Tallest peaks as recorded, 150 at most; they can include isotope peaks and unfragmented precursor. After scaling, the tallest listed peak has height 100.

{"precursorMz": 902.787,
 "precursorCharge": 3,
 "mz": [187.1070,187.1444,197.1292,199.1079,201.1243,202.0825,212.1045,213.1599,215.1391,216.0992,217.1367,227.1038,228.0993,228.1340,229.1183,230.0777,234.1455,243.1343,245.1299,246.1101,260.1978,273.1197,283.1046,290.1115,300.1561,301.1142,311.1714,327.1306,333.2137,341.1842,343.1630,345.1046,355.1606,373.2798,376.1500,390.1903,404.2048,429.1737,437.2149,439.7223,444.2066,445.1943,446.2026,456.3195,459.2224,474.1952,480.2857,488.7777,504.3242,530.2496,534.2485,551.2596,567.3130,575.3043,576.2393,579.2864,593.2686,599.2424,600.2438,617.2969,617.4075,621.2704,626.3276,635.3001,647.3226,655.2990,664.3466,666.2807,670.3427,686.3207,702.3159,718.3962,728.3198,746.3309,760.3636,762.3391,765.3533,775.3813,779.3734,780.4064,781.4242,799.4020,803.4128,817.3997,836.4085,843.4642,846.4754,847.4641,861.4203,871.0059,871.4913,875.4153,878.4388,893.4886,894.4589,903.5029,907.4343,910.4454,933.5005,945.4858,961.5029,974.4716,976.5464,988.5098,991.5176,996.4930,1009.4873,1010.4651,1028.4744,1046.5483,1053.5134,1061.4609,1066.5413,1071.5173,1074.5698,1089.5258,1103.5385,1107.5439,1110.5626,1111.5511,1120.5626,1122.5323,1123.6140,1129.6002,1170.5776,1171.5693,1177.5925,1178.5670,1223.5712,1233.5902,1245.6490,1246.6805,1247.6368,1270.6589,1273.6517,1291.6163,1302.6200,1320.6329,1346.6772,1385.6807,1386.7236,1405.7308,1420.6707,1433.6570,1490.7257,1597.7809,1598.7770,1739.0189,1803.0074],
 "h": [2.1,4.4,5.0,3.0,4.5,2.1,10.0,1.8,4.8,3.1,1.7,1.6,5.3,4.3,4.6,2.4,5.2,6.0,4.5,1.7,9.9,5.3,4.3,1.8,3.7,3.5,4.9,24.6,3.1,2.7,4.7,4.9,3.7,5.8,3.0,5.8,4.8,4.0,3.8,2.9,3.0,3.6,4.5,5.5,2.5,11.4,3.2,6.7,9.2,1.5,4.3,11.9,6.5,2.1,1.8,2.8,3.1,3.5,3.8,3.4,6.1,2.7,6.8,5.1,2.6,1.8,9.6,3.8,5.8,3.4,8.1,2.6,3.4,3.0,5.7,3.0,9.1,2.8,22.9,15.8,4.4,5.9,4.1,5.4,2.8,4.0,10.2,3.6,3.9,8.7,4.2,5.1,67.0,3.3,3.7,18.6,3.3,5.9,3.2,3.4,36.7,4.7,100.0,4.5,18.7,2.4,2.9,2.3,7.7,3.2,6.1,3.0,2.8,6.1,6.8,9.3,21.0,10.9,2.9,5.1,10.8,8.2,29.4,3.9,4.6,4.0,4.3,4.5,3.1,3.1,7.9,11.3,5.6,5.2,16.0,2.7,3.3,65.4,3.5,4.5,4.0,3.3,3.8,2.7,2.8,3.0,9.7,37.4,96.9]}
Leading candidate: KNDATMTILDIGLPTGFDIDEADLK - 0.90
Calculated monoisotopic mass: 2705.3470 Da; Cleavages seen: 13 of 24; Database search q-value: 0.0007; Protein's organism: Danio rerio; Residues the ladder does not order: K1-T5, M6-T7, G16-D18, I19-D20, E21-D23, L24-K25
Interpreted peaks:
y2: 260.20
y5: 575.30
y7: 803.41
y10: 1122.53
y11: 1223.57
y12: 1320.63
y14: 1490.73
b5: 530.25
b7: 762.34
b8: 875.42
b9: 988.51
b10: 1103.54
b12: 1273.65
b13: 1386.72
b20 2+: 1066.54
y12-H2O: 1302.62
a12: 1245.65

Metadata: Sampled organism(s): Danio rerio. Experimental condition: material: regenerating mandible tissue. Protease used: trypsin. Mass spectrometer used: Q Exactive HF. Charge deconvolution was applied to those fragments whose charge was readable.